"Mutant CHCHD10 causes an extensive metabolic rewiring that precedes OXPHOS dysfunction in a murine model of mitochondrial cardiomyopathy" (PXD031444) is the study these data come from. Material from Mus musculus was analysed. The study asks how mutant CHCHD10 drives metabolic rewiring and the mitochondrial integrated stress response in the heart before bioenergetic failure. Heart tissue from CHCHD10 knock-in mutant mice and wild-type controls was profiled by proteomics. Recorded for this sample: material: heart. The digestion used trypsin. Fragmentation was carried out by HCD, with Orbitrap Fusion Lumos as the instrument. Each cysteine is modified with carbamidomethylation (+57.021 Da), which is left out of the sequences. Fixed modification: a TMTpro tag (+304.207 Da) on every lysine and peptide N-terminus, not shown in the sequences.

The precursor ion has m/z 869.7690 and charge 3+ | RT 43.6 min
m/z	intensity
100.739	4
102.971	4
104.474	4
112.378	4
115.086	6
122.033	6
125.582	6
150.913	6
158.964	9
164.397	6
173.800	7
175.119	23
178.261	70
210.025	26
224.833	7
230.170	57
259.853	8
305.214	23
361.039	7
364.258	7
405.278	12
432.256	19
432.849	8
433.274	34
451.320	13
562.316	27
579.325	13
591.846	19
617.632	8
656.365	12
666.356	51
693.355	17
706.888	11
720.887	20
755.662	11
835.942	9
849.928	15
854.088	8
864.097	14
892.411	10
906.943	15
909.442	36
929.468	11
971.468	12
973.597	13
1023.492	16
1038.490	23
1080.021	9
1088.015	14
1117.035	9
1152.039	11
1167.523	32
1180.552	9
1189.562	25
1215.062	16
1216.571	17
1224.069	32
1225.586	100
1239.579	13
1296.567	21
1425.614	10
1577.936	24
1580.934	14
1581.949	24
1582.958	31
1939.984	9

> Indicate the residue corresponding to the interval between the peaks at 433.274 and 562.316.
The gap amounts to 129.042; the matching residue is glutamate (E) at residue mass 129.043.

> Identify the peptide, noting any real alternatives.
QEMGKEEEENESFGLSR (99%)

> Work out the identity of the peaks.
y1 175.119
cleaved tag 305.214
a1 405.278
y4 432.256
b1 433.274
b2 562.316
y5 579.325
b5 2+ 591.846
b6 2+ 656.365
y6 666.356
b3 693.355
b7 2+ 720.887
b9 2+ 849.928
parent-NH3 3+ 864.097
y8-NH3 892.411
b10 2+ 906.943
y8 909.442
y13 2+ 929.468
b11 2+ 971.468
y15 2+ 1023.492
y9 1038.490
y16 2+ 1088.015
b14 2+ 1117.035
y10 1167.523
y11 1296.567
y12 1425.614